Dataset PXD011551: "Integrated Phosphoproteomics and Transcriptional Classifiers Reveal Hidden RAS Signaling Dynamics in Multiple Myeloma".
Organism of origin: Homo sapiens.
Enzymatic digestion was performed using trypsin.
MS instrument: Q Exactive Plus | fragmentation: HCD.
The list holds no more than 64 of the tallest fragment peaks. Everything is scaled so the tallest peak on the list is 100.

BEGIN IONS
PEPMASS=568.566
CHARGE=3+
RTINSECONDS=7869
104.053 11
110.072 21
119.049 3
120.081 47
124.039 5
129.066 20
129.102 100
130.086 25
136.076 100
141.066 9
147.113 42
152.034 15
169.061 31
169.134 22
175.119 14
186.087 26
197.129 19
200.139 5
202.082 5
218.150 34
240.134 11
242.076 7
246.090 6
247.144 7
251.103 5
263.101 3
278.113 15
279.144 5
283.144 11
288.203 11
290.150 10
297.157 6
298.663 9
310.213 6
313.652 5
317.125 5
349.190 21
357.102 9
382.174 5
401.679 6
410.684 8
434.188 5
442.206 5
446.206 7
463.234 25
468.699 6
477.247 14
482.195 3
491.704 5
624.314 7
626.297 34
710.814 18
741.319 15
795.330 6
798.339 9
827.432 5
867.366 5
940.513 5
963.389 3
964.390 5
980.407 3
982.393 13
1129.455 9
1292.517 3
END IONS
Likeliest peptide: GQKYFDS(ph)GDYNMAK
Probability: 99%
Elemental formula: C71H103N18O27PS | Theoretical neutral mass: 1702.6698 Da | Observed mass: 1702.676 Da | Order taken from the database: G1-Q2, K3-Y4, D6-S7
Assignments: 147.113 = y1 +K | 218.150 = y2 +A | 349.190 = y3 +M | 463.234 = y4 +N | 626.297 = y5 +Y | 313.652 = y5^2+ | 741.319 = y6 +D | 798.339 = y7 +G | 186.087 = b2 +GQ | 477.247 = b4 +KY | 624.314 = b5 +F | 129.102 = y1-H2O | 130.086 = y1-NH3 | 200.139 = y2-H2O | 446.206 = y4-NH3 | 867.366 = y8-H3PO4 | 434.188 = y8-H3PO4^2+ | 982.393 = y9-H3PO4 | 491.704 = y9-H3PO4^2+ | 1129.455 = y10-H3PO4 | 1292.517 = y11-H3PO4 | 710.814 = y12-H3PO4^2+ | 169.061 = b2-NH3 | 297.157 = b3-NH3 | 980.407 = b9-H3PO4 | 246.090 = internal NM | 263.101 = internal FD | 278.113 = internal YN | 317.125 = internal NMA | 104.053 = Imm-M | 120.081 = Imm-F | 136.076 = Imm-Y